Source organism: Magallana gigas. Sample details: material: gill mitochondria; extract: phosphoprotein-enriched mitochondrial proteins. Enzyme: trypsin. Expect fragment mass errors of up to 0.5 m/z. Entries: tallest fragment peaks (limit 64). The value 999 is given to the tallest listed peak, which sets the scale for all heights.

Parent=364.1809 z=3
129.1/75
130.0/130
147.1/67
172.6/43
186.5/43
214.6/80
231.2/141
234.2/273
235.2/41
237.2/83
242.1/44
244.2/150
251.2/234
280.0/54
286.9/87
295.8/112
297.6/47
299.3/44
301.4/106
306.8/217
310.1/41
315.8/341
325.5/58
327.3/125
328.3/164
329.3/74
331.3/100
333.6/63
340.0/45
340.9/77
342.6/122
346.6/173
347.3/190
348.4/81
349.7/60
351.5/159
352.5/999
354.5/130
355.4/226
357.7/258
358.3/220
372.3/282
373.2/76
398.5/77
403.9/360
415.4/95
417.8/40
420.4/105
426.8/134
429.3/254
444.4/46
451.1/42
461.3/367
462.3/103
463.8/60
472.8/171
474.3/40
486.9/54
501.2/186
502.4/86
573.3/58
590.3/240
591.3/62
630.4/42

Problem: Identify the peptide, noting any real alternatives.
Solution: KDGAEENLSK - 0.90

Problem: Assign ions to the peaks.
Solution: 129.1: y1-18, 147.1: y1, 231.2: y4^2, 234.2: y2, 244.2: b2, 251.2: b5^2, 295.8: y5^2, 306.8: b6-18^2, 315.8: b6^2, 347.3: y3, 358.3: precursor-18^3, 372.3: b4, 373.2: b4 isotope, 420.4: b8-18^2, 429.3: b8^2, 461.3: y4, 462.3: y4 isotope, 472.8: b9^2 or y9-18^2, 501.2: b5, 590.3: y5, 591.3: y5 isotope, 630.4: b6

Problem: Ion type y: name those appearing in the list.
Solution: y1, y2, y3, y4 and y5.

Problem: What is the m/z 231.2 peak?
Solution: m/z 231.2 is labelled y4^2, which refers to the last 4 residues (NLSK), charge 2+.